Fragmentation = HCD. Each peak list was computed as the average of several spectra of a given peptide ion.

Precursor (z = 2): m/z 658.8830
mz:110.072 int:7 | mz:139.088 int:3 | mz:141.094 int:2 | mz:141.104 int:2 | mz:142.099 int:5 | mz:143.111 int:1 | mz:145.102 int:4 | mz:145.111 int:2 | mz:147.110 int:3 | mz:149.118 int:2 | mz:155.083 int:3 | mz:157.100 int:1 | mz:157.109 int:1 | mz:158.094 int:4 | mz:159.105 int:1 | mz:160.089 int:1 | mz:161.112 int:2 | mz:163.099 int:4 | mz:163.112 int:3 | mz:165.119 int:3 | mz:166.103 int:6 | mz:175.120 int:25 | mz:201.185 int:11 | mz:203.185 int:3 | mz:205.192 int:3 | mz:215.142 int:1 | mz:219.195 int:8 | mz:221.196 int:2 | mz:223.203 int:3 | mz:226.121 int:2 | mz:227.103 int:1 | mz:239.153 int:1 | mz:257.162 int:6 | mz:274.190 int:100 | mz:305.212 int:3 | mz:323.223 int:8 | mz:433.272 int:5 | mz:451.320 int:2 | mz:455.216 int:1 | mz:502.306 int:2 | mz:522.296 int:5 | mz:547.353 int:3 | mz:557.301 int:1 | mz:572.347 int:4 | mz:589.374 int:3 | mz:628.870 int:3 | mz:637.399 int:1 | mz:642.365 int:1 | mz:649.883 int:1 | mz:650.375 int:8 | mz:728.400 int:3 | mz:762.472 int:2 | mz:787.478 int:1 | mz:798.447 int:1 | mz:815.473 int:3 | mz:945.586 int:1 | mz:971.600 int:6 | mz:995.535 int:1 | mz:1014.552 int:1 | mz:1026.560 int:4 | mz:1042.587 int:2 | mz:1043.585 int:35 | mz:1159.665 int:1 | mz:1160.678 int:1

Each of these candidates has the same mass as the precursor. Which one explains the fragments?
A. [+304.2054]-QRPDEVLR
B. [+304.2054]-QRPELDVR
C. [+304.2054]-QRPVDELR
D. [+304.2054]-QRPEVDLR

B, i.e. [+304.2054]-QRPELDVR. A count of matched b and y ions gives 4 for A, 9 for B, 4 for C and 6 for D.

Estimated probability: 0.99
Annotated peaks:
y1-H2O 157.109
y1-NH3 158.094
y1 175.120
internal PE 227.103
y2-NH3 257.162
y2 274.190
intact tag 305.212
b1 433.272
internal PELD 455.216
y4 502.306
b6++ 522.296
b2-NH3 572.347
b2 589.374
parent-H2O++ 649.883
parent-NH3++ 650.375
y6 728.400
a4 787.478
b4-NH3 798.447
b4 815.473
b6-NH3 1026.560
b6 1043.585